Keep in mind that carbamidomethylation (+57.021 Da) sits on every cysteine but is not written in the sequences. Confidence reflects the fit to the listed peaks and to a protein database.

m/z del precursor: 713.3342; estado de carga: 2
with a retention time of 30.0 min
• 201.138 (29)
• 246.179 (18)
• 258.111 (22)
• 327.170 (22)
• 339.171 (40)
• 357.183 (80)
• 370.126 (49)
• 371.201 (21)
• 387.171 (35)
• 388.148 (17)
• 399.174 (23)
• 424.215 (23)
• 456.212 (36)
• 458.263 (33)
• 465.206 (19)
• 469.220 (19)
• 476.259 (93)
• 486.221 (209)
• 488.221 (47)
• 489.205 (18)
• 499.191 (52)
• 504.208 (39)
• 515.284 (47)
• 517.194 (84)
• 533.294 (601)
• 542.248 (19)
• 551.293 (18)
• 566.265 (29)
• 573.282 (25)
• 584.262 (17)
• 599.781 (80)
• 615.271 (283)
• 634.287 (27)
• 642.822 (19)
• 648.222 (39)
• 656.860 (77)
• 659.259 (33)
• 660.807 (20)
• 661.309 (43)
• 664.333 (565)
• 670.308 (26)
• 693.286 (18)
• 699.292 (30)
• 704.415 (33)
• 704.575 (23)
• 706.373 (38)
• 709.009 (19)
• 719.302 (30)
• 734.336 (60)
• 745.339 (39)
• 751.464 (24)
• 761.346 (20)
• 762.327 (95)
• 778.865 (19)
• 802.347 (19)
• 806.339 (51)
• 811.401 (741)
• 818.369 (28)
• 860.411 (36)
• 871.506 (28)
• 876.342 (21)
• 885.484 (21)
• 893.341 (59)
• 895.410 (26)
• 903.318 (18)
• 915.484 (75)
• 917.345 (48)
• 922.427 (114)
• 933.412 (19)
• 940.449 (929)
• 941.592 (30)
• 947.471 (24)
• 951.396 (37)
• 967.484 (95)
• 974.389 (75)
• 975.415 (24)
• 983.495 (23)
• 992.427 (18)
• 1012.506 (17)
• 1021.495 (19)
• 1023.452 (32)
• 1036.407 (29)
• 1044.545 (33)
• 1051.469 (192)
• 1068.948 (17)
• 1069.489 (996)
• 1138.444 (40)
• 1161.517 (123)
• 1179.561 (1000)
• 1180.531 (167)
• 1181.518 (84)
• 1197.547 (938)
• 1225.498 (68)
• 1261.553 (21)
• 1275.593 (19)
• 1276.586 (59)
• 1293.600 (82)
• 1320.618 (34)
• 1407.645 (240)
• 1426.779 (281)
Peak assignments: {"y2 +VK": 246.18, "y5 +GTE": 533.29, "y6 +M": 664.33, "y7 +F": 811.40, "y8 +E": 940.45, "y9 +E": 1069.49, "y10 +Q": 1197.55, "b3 +DLQ": 357.18, "b4 +E": 486.22, "b5 +E": 615.27, "b6 +F": 762.33, "y4-H2O": 458.26, "y5-H2O": 515.28, "y8-H2O": 922.43, "y9-H2O": 1051.47, "y10-NH3": 1180.53, "y11-NH3": 1293.60, "b3-H2O": 339.17, "b7-NH3": 876.34, "b11-H2O": 1261.55, "a6": 734.34, "internal QE": 258.11}
Candidate: DLQEEFMGTEVK
Probability: 0.99
Backbone bonds with an ion: 7 of 11 | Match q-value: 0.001 | Order not fixed by the main ion series: D1-L2, G8-E10, V11-K12

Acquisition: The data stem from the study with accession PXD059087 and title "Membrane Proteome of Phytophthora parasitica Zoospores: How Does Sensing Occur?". Taxon: Phytophthora nicotianae. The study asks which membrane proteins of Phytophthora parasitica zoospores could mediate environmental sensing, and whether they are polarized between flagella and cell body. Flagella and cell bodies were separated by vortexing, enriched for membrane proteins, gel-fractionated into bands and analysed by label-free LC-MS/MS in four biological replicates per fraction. The sample: material: zoospore cell body membrane fraction; time: zoospore stage; medium: V8 liquid medium, then 2% water agar for 7 days, zoospores released in water; extract: membrane-enriched (Mem-PER), SDS-PAGE gel band in-gel tryptic digest. Digestion: trypsin. Source instrument: timsTOF Pro.